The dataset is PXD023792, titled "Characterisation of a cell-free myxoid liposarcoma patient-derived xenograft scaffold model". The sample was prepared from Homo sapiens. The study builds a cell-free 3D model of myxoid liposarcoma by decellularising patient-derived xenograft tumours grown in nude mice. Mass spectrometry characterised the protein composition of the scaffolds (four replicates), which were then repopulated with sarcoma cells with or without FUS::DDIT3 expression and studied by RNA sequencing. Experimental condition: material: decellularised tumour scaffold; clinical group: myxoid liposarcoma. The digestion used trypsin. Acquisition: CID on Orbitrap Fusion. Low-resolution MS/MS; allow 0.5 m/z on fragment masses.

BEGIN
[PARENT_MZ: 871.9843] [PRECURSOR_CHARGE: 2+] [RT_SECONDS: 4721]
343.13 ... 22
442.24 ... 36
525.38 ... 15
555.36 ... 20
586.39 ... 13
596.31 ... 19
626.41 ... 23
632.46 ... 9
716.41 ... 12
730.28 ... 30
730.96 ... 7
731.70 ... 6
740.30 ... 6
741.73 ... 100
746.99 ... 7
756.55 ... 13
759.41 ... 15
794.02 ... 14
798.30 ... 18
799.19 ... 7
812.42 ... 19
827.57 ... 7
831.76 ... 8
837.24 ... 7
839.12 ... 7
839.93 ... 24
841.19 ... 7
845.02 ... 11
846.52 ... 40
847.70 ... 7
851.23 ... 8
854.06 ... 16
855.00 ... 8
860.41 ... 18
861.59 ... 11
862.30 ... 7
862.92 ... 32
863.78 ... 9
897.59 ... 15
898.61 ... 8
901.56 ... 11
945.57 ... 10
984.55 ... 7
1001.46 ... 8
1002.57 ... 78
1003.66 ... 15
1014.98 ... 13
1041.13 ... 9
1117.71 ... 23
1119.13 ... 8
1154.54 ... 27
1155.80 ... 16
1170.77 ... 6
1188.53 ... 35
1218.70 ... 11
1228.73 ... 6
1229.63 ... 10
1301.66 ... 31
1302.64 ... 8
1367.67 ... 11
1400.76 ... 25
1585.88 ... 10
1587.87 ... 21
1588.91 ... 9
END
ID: [TMT6plex]-LVLADGVSYAC[Methylthio]K[TMT6plex]
Match confidence: 99%
Other candidates: -
Modified residues: a TMT 6/10/11-plex tag on the N-terminus, methylthio (MMTS) blocking on C11 and a TMT 6/10/11-plex tag on K12 | Monoisotopic mass: 1741.9512 Da | Share of listed intensity explained: 59% | Cleavages seen: 11 of 11 | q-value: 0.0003 | Protein match: Probable aminopeptidase NPEPL1 (NPEPL1, Q8NDH3) | Residues whose order the peaks leave open: none
Marked peaks:
* 343.13 = b1+
* 442.24 = b2+
* 525.38 = y2+
* 555.36 = b3+
* 596.31 = y3+
* 626.41 = b4+
* 741.73 = b5+
* 759.41 = y4+
* 798.30 = b6+
* 799.19 = b6+ iso1
* 846.52 = y5+
* 847.70 = y5+ iso1
* 862.92 = parent-H2O++
* 897.59 = b7+
* 898.61 = b7+ iso1
* 945.57 = y6+
* 1002.57 = y7+
* 1003.66 = y7+ iso1
* 1117.71 = y8+
* 1188.53 = y9+
* 1218.70 = b10+
* 1301.66 = y10+
* 1302.64 = y10+ iso1
* 1367.67 = b11+
* 1400.76 = y11+